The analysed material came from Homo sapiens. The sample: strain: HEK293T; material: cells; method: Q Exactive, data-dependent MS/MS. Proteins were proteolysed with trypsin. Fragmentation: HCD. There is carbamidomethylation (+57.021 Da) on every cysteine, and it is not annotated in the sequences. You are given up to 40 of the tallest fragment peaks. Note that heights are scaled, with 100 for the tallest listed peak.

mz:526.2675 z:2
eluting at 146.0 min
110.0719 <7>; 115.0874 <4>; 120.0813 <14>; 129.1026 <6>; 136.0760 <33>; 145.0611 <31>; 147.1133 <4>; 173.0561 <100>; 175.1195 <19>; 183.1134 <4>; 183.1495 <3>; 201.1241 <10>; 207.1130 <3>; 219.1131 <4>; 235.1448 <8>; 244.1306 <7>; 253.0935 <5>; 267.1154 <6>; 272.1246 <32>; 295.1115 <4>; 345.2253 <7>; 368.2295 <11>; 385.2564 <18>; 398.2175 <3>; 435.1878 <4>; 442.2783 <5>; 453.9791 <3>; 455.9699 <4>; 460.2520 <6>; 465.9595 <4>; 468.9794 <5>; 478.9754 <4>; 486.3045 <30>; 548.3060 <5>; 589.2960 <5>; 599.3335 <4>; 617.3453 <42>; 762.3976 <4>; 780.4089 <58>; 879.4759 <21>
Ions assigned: y1 +R 175.1195; y3 +PL 385.2564; y4 +T 486.3045; y5 +M 617.3453; y6 +Y 780.4089; y7 +V 879.4759; b1 +(+43.01)-E 173.0561; b2 +V 272.1246; b3 +Y 435.1878; y3-NH3 368.2295; y4-NH3²⁺ 235.1448; y5-H2O 599.3335; y6-H2O 762.3976; a1 145.0611; a2 244.1306; internal YM-CO 267.1154; internal YM 295.1115; imm. Y 136.0760
Hits:
1) (+43.01)-EVYMTPLR [0.99]
Calculated mass: 1050.5168 Da
Cleavages seen: 6 of 7
Protein: Condensin complex subunit 3 (NCAPG, Q9BPX3)
Position in protein: 927-934
Residues the ladder does not order: P6-L7